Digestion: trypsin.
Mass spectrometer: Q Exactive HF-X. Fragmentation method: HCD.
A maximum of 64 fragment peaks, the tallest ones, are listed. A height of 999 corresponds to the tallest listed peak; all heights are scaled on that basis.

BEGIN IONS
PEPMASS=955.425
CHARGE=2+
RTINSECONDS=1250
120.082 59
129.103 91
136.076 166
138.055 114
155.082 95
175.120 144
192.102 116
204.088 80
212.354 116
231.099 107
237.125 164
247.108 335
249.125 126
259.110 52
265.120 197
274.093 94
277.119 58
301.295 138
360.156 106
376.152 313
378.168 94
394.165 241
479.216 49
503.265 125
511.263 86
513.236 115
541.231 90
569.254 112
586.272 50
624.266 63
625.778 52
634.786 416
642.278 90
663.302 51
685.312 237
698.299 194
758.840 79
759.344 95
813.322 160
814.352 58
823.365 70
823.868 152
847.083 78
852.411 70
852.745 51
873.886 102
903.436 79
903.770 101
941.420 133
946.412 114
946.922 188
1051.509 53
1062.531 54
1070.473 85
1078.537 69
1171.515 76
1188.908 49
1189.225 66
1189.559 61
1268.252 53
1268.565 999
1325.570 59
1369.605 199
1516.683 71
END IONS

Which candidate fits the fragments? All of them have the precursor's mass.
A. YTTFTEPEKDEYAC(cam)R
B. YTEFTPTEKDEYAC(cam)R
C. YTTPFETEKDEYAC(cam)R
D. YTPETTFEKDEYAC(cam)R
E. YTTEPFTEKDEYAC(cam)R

Select B (YTEFTPTEKDEYAC(cam)R). Totals of matched b and y ions: 10 for A, 19 for B, 10 for C, 9 for D and 10 for E.

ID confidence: 0.99
Matched peaks:
120.08	immonium F
136.08	immonium Y
175.12	y1+
231.10	internal TE
237.13	a2+
247.11	b2-H2O+
249.13	internal FT
259.11	internal EF-H2O
265.12	b2+
277.12	internal EF
360.16	internal TEF-H2O
376.15	b3-H2O+
378.17	internal TEF
394.17	b3+
479.22	internal TEFT
513.24	a4+
541.23	b4+
569.25	y4+
624.27	b5-H2O+
625.78	y10-H2O++
634.79	y10++
642.28	b5+
685.31	y11++
698.30	y5+
758.84	y12++
759.34	y12++ M+1
813.32	y6+
814.35	y13-H2O++
823.37	y13++
873.89	y14++
941.42	y7+
946.41	prec-H2O++
946.92	prec-NH3++
1070.47	y8+
1171.52	y9+
1268.57	y10+
1369.61	y11+
1516.68	y12+